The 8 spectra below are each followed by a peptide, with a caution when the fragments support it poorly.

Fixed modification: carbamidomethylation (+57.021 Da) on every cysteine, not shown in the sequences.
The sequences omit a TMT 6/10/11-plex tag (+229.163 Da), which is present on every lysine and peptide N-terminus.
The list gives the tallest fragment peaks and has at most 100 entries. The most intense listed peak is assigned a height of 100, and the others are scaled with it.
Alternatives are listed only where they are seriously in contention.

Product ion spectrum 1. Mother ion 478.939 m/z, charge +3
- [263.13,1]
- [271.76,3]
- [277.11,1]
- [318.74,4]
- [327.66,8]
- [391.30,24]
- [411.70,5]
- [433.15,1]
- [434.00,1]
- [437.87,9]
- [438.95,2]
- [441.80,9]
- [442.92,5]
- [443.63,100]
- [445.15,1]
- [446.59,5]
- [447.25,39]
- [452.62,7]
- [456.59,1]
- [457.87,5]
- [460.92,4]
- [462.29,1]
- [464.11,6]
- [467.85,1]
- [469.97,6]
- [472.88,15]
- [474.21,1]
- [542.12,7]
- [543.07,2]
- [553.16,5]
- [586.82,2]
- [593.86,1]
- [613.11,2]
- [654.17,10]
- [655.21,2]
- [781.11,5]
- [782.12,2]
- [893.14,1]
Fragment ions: 542.12 -> y5; 271.76 -> y5 2+; 781.11 -> y8 +PAA; 391.30 -> y8 2+; 441.80 -> y9 2+ +T; 553.16 -> b3 +HSV; 654.17 -> b4 +T; 327.66 -> b4 2+; 411.70 -> b6 2+ +PA; 447.25 -> b7 2+ +A; 472.88 -> parent-H2O 3+; 543.07 -> y5 isotope; 655.21 -> b4 isotope; 782.12 -> y8 isotope
Sequence: HSVTPAAPQAAR
Certainty: highly likely, 90%
PTMs: only the fixed ones
Calculated monoisotopic mass: 1433.7942 Da
Intensity explained: 45%

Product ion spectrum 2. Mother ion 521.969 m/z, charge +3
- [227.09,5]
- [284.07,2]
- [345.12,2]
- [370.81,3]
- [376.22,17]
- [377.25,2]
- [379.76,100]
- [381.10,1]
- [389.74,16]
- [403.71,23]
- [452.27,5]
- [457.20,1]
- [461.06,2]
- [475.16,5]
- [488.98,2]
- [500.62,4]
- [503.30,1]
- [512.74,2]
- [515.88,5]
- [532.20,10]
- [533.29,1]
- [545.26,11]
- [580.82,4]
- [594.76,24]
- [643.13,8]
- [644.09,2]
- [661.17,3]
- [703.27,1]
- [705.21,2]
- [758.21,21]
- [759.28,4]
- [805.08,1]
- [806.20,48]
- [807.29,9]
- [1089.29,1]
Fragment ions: 376.22 -> y1 +K; 475.16 -> y2 +V; 532.20 -> y3 +G; 661.17 -> y4 +E; 758.21 -> y5 +P; 379.76 -> y5 2+; 643.13 -> b3 +VQW; 806.20 -> b4 +Y; 403.71 -> b4 2+; 594.76 -> b8 2+; 545.26 -> b7 2+ or y7-H2O 2+; 515.88 -> parent-H2O 3+; 377.25 -> y1 isotope; 533.29 -> y3 isotope; 644.09 -> b3 isotope; 759.28 -> y5 isotope; 807.29 -> b4 isotope
Sequence: VQWYPEGVK
Certainty: almost certain, 99%
PTMs: only the fixed ones
Calculated monoisotopic mass: 1562.8863 Da
Intensity explained: 84%

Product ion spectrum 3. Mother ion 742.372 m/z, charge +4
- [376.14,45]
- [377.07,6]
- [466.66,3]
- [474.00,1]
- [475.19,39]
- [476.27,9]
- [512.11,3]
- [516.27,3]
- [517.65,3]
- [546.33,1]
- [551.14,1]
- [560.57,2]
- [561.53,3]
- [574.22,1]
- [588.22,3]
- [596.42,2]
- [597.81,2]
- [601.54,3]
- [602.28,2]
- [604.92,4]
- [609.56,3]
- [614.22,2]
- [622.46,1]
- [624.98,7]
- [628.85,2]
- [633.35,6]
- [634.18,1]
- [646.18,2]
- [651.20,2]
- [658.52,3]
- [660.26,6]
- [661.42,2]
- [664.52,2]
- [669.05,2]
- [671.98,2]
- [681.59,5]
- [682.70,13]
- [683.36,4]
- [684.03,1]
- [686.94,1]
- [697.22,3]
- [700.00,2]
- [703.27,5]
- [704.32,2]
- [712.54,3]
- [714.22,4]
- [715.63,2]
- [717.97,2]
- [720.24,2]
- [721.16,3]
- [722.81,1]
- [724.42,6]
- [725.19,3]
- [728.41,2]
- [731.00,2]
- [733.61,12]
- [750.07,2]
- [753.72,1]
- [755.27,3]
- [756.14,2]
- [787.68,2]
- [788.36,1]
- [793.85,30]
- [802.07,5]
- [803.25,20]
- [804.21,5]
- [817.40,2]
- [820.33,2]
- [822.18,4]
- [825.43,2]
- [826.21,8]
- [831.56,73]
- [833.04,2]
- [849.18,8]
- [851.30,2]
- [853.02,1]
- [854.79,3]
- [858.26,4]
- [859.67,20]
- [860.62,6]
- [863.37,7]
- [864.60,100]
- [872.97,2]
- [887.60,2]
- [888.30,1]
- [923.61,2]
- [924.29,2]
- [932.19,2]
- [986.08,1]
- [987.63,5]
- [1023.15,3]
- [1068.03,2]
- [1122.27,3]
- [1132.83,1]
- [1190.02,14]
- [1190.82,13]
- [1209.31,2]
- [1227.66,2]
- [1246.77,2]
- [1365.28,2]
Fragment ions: 376.14 -> y1 +K; 475.19 -> y2 +V; 588.22 -> y3 +L; 703.27 -> y4 +D; 682.70 -> b10 2+; 803.25 -> b12 2+ +QI; 859.67 -> b13 2+ +L; 1190.02 -> b18 2+; 714.22 -> b4-H2O; 377.07 -> y1 isotope; 476.27 -> y2 isotope; 704.32 -> y4 isotope
Sequence: LDNCSMEDAVQILQQCEDLVK
Certainty: highly likely, 90%
PTMs: only the fixed ones
Calculated monoisotopic mass: 2965.4601 Da
Intensity explained: 29%

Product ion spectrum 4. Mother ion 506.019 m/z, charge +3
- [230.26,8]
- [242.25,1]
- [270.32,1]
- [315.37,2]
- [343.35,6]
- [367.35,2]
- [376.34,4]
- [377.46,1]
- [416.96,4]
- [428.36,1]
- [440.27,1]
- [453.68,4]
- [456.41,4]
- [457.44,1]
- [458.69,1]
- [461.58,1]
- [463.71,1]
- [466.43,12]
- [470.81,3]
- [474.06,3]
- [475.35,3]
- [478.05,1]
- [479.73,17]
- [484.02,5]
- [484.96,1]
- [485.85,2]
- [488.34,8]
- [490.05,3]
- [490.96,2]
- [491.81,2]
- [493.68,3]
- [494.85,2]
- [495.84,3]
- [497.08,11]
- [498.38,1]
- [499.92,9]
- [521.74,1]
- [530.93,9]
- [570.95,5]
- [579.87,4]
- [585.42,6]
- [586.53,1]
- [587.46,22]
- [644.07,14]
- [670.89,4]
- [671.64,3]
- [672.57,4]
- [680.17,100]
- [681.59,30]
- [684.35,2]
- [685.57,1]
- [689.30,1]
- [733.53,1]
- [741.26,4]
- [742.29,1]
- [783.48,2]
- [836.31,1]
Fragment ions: 376.34 -> y1 +K; 367.35 -> y2 2+ +K; 416.96 -> y3 2+ +V; 466.43 -> y4 2+ +V; 530.93 -> y5 2+ +E; 587.46 -> y6 2+ +I; 343.35 -> b1 +L; 456.41 -> b2 +I; 585.42 -> b3 +E; 570.95 -> b6 2+ +VVK; 315.37 -> a1; 377.46 -> y1 isotope; 457.44 -> b2 isotope; 586.53 -> b3 isotope
Sequence: LIEVVKK
Certainty: almost certain, 99%
PTMs: only the fixed ones
Calculated monoisotopic mass: 1515.0368 Da
Intensity explained: 23%

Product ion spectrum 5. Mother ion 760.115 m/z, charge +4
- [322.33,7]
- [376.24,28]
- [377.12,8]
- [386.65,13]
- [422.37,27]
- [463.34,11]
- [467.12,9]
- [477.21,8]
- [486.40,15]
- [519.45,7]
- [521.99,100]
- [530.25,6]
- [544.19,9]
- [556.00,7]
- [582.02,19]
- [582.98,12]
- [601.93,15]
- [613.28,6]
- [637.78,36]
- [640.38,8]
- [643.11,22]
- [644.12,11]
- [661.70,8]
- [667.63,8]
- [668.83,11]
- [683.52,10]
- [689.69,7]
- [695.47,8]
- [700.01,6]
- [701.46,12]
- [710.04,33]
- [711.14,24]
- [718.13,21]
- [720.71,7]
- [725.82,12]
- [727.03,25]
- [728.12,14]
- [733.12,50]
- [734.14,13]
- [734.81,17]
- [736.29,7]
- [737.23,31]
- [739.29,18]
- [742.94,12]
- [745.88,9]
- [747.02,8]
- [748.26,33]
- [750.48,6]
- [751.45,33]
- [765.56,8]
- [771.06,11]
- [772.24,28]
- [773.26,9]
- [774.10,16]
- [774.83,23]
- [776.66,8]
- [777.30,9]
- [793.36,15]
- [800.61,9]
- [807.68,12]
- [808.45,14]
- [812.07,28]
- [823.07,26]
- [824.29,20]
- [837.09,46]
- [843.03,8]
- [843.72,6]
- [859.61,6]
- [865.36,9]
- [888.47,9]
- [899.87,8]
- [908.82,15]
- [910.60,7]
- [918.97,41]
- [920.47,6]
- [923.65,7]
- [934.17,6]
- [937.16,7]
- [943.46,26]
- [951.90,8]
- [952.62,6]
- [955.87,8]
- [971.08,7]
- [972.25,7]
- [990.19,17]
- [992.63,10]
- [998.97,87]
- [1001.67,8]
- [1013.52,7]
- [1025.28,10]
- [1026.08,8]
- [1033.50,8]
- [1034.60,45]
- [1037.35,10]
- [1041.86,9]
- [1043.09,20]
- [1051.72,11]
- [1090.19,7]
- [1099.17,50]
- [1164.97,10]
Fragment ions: 467.12 -> y3 +YER; 582.02 -> y4 +D; 710.04 -> y5 +Q; 823.07 -> y6 +L; 1037.35 -> y8 +TL; 737.23 -> y12 2+; 793.36 -> y13 2+ +L; 837.09 -> y14 2+ +S; 544.19 -> b3 +DQA; 643.11 -> b4 +V; 772.24 -> b5 +E; 644.12 -> b4 isotope; 773.26 -> b5 isotope
Sequence: DQAVEAQACYSLGNTYTLLQDYER
Certainty: almost certain, 99%
PTMs: only the fixed ones
Calculated monoisotopic mass: 3036.4338 Da
Intensity explained: 16%

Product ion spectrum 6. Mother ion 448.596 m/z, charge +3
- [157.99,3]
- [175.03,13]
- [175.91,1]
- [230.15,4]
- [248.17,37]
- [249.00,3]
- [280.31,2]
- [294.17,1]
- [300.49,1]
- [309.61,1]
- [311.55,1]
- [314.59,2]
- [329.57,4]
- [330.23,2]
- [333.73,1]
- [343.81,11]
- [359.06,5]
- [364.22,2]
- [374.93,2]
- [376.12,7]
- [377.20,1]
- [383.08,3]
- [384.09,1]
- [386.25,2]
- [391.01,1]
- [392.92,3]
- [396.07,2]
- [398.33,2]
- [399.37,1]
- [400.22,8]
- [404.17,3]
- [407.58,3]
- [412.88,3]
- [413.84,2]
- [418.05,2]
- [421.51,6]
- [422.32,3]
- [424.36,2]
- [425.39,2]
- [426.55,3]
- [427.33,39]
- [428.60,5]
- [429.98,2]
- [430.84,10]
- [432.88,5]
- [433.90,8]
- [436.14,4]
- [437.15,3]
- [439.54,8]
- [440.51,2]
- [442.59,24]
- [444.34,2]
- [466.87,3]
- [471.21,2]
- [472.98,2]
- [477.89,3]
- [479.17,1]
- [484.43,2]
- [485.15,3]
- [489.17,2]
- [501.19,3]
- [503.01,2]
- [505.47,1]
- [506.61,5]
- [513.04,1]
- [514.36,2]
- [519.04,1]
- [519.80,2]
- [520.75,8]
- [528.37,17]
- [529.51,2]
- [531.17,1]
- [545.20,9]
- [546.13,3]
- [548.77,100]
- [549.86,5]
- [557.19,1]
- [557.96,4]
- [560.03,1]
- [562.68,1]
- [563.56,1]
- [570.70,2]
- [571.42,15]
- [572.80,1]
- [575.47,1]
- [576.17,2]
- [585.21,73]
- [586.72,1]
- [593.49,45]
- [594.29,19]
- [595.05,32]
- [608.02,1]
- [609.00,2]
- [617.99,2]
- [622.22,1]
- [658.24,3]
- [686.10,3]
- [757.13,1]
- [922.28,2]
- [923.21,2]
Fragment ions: 175.03 -> y1 +R; 359.06 -> y3 +PS; 386.25 -> y7 2+; 343.81 -> b4 2+; 585.21 -> b9 2+; 545.20 -> a3
Sequence: TELLALDPSR
Certainty: about even, 55%

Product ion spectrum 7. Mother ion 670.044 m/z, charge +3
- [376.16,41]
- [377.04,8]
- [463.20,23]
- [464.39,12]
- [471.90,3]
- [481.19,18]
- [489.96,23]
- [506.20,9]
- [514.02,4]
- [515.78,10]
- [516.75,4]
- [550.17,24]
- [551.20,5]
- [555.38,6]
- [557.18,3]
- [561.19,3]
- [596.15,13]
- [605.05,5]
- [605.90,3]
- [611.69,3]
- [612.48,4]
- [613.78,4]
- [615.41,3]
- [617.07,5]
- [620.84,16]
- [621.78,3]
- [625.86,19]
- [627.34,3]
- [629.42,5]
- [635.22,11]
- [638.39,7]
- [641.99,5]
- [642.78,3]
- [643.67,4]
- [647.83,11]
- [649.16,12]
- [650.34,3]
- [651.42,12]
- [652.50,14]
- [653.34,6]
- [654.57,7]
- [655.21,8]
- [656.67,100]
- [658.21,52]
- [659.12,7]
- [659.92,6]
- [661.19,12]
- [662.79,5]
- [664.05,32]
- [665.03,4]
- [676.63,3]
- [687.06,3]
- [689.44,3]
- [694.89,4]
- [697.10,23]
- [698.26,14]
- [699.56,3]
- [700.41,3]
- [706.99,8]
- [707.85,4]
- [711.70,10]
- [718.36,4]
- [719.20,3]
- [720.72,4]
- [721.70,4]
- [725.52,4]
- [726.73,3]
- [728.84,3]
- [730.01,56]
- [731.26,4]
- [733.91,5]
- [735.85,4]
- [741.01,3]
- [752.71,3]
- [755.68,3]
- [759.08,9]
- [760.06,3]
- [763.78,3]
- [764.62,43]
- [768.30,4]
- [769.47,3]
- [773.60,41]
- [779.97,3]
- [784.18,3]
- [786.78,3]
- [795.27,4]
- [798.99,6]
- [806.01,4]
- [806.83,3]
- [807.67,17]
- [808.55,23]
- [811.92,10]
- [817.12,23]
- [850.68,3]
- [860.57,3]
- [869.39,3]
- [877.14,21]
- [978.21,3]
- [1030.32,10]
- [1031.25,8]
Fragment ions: 376.16 -> y1 +K; 463.20 -> y2 +S; 550.17 -> y3 +S; 697.10 -> y4 +F; 768.30 -> y5 +A; 489.96 -> y7 2+ +PL; 506.20 -> b2 +LY; 700.41 -> b4 +PP; 1030.32 -> b7 +DNT; 515.78 -> b7 2+; 620.84 -> b9 2+ +PL; 656.67 -> b10 2+ +A; 730.01 -> b11 2+ +F; 773.60 -> b12 2+ +S; 817.12 -> b13 2+ +S; 764.62 -> b12-H2O 2+; 664.05 -> parent-H2O 3+; 377.04 -> y1 isotope; 551.20 -> y3 isotope; 1031.25 -> b7 isotope
Sequence: LYPPDNTPLAFSSK
Certainty: almost certain, 99%
PTMs: only the fixed ones
Calculated monoisotopic mass: 2007.1083 Da
Intensity explained: 49%

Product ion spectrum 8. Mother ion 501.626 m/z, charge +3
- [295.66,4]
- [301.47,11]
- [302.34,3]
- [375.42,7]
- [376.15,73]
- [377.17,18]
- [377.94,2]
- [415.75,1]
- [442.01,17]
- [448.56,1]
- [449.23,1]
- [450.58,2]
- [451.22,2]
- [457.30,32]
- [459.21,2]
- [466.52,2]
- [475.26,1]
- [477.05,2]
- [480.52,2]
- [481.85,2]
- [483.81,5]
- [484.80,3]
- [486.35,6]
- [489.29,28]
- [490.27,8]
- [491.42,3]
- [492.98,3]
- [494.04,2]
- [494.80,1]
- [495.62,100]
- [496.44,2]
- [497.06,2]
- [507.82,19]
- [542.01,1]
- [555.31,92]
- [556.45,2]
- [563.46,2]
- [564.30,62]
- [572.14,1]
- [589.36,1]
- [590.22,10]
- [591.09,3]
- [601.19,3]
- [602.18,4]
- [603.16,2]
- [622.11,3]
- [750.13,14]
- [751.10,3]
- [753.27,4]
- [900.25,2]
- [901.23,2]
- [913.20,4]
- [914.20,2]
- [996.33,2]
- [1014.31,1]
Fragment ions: 376.15 -> y1 +K; 489.29 -> y2 +I; 590.22 -> y3 +T; 295.66 -> y3 2+; 753.27 -> y4 +Y; 459.21 -> b3 +TGA; 622.11 -> b4 +Y; 750.13 -> b5 +Q; 913.20 -> b6 +Y; 457.30 -> b6 2+; 507.82 -> b7 2+ +T; 564.30 -> b8 2+ +I; 442.01 -> b3-NH3; 555.31 -> b8-H2O 2+; 495.62 -> parent-H2O 3+; 490.27 -> y2 isotope; 591.09 -> y3 isotope; 751.10 -> b5 isotope; 914.20 -> b6 isotope
Sequence: TGAYQYTIK
Certainty: almost certain, 99%
PTMs: only the fixed ones
Calculated monoisotopic mass: 1501.8546 Da
Intensity explained: 82%

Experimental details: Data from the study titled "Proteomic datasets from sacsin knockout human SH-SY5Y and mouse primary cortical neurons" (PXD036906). Biological source: Mus musculus. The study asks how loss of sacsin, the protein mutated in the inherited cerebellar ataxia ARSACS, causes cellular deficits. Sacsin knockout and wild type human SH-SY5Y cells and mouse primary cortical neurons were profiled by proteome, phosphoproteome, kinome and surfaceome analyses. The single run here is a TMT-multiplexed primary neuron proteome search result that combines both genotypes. Protease for the digest: trypsin. Fragmented using CID. Fragment tolerance: 0.5 m/z.